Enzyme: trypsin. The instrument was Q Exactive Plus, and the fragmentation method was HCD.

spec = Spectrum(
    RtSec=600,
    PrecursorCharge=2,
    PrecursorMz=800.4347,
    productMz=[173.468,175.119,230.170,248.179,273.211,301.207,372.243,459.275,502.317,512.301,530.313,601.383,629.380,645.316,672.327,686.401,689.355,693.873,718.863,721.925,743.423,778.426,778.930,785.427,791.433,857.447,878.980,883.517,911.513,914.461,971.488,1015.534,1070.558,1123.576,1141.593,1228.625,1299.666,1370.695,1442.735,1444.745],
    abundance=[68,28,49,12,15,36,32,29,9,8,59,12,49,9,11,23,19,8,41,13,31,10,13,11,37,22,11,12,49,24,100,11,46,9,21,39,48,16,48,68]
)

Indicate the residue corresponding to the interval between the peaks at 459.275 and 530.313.
The gap equals 71.038 and corresponds to alanine (A), which has a residue mass of 71.037.

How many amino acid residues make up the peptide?
Residue count: 16.

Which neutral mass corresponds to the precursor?
1598.855 Da. Working: subtract the proton mass 1.00728 from the m/z, then multiply by 2.

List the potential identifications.
1. (tmt)-AASAVGGPAPSTASAR - confident, 99%

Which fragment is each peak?
175.119 [y1] | 689.355 [y7] | 857.447 [y9] | 914.461 [y10] | 971.488 [y11] | 1070.558 [y12] | 1141.593 [y13] | 1228.625 [y14] | 1299.666 [y15] | 301.207 [b1] | 372.243 [b2] | 459.275 [b3] | 530.313 [b4] | 629.380 [b5] | 686.401 [b6] | 743.423 [b7] | 911.513 [b9] | 672.327 [y7-NH3] | 1123.576 [y13-H2O] | 512.301 [b4-H2O] | 273.211 [a1] | 502.317 [a4] | 601.383 [a5] | 883.517 [a9] | 791.433 [precursor-H2O²⁺] | 230.170 [tag ion]

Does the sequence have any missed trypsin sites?
No site was missed.

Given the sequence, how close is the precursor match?
m/z calculated: 800.4362. Resulting error: -1.9 ppm.

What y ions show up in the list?
y1, y7, y9, y10, y11, y12, y13, y14 and y15.

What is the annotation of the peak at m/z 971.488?
The peak at m/z 971.488 is y11: the last 11 residues (GGPAPSTASAR), charge 1+.